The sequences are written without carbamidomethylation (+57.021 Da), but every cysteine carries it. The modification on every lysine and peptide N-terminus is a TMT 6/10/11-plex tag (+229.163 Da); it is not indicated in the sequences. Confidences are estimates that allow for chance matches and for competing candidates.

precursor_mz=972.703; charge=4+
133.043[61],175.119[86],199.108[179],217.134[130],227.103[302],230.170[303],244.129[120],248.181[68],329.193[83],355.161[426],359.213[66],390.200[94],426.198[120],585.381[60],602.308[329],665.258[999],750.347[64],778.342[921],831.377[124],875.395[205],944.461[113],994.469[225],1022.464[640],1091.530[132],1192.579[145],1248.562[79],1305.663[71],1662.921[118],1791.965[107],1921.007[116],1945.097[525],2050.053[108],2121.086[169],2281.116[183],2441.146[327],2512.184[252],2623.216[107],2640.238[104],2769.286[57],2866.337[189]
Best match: CCDLPFPEQACCAEEEKLTFINDLCGPR
Match confidence: 99%
PTMs: only the fixed ones
Formula: C159[13C]8H261N41[15N]2O53S5
Calculated monoisotopic mass: 3886.7863 Da
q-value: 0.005
From protein: Extracellular matrix protein 1 (ECM1, Q16610)
Position in protein: 449-476
Species: Homo sapiens
Observed mass: 3886.783 Da
Order not shown by the fragments: C2-D3, N22-D23, L24-C25, G26-P27
Identified fragments: 133.043 -> immonium C(cam), 175.119 -> y1, 199.108 -> internal PE-CO, 227.103 -> internal PE, 230.170 -> whole tag, 329.193 -> y3, 355.161 -> internal PEQ, 390.200 -> b1, 426.198 -> internal PEQA, 602.308 -> y5, 665.258 -> b3, 750.347 -> a4, 778.342 -> b4, 831.377 -> y7, 875.395 -> b5, 944.461 -> y8, 994.469 -> a6, 1022.464 -> b6, 1091.530 -> y9, 1192.579 -> y10, 1248.562 -> b8, 1305.663 -> y11, 1662.921 -> y12, 1791.965 -> y13, 1921.007 -> y14, 2050.053 -> y15, 2121.086 -> y16, 2281.116 -> y17, 2441.146 -> y18, 2512.184 -> y19, 2623.216 -> y20-NH3, 2640.238 -> y20, 2769.286 -> y21, 2866.337 -> y22

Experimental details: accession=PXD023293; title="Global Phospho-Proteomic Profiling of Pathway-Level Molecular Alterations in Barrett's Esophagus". Organism(s): Homo sapiens. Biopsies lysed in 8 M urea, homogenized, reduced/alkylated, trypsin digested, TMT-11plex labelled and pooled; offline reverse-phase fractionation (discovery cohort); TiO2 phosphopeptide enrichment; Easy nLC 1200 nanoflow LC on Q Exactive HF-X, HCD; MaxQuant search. Conditions of this sample: material: esophageal biopsy; multiplexed: Barrett's esophagus, paired adjacent normal and non-Barrett's control biopsies. Digestion of the proteins employed trypsin. These spectra were measured on Q Exactive HF-X. Fragments with a clear isotope pattern were recalculated as singly charged ions.